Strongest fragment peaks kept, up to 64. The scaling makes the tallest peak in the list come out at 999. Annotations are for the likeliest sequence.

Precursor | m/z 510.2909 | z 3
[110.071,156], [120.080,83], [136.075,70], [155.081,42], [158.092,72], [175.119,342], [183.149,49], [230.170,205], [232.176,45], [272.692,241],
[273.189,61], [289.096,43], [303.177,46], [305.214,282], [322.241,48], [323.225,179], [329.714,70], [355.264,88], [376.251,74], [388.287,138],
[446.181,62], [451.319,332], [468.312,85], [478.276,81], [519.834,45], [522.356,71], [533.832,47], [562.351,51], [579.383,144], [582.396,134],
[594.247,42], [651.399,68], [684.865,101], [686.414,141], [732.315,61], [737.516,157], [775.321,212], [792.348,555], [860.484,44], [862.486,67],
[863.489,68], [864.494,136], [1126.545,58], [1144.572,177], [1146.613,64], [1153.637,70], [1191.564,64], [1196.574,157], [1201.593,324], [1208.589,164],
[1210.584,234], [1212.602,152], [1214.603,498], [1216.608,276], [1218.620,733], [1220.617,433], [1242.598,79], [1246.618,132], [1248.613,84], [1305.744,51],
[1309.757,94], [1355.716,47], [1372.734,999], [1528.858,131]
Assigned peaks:
- y1, 175.119
- y2, 303.177
- y4, 594.247
- y6, 792.348
- b1, 737.516
- b3 2+, 468.312
- b4 2+, 533.832
- y1-NH3, 158.092
- y3-NH3, 446.181
- y6-NH3, 775.321
- parent, 1528.858
- whole tag, 305.214
Rank 1: [+304.2071]-K[+304.2071]PTMC[+57.0215]QR
Assignment confidence: near certain
Mods: a TMTpro tag on the N-terminus, a TMTpro tag on K1 and carbamidomethylation on C5
Elemental formula: C52[13C]14H115N15[15N]4O17S2
Calculated mass: 1527.8511 Da
Precursor error: -0.1 ppm
Bond coverage: 5 of 6
Source protein: Protein disulfide isomerase Creld2 (Creld2, Q9CYA0)
Protein positions: 25-31
Order not fixed by the main ion series: P2-T3

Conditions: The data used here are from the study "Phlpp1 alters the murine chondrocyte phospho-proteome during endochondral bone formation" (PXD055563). The biological source of the sample is Mus musculus. Experimental condition: material: chondrocytes; extract: total protein (unenriched); fraction: 03. Peptides were generated by digestion with trypsin. For these measurements the instrument was Orbitrap Fusion Lumos.